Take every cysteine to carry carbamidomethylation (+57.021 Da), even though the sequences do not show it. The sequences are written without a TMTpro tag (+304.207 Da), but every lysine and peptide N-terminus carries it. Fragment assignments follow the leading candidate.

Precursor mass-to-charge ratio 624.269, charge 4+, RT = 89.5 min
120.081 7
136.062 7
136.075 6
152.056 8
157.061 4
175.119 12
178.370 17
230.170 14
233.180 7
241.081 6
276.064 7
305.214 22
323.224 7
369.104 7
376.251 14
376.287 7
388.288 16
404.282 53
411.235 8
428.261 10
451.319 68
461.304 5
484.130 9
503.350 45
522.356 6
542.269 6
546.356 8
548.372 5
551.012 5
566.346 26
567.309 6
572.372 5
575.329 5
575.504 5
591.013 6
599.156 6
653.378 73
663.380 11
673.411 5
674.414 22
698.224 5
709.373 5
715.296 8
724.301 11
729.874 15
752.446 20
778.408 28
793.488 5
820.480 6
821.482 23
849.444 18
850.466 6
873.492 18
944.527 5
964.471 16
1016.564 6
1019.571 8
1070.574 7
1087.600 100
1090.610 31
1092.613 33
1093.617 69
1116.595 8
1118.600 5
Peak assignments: y1 = 451.319, y2 = 566.346, y3 = 653.378, y4 = 752.446, b1 = 404.282, b2 = 503.350, b3 = 663.380, b4 = 778.408, b5 = 849.444, b6 = 964.471, a1 = 376.287, cleaved tag = 305.214
What it could be: {"VVCDADDS[+79.9663]DS[+79.9663]DVVSDK": "99%"}
PTMs: phosphorylation on S8 and phosphorylation on S10
Theoretical neutral mass: 2493.0516 Da
Cleavages seen: 10 of 15
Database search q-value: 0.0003
From protein: Protein IWS1 homolog (Iws1, Q8C1D8)
Residues: 359-374
Measured neutral mass: 2493.047 Da

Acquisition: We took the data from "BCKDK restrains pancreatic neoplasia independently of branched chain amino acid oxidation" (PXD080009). The biological material was derived from Mus musculus. Experimental condition: material: pancreas tissue; extract: phosphopeptide enrichment (Fe-NTA). Enzyme used for proteolysis: trypsin. Instrument: Orbitrap Fusion Lumos (fragmentation by HCD).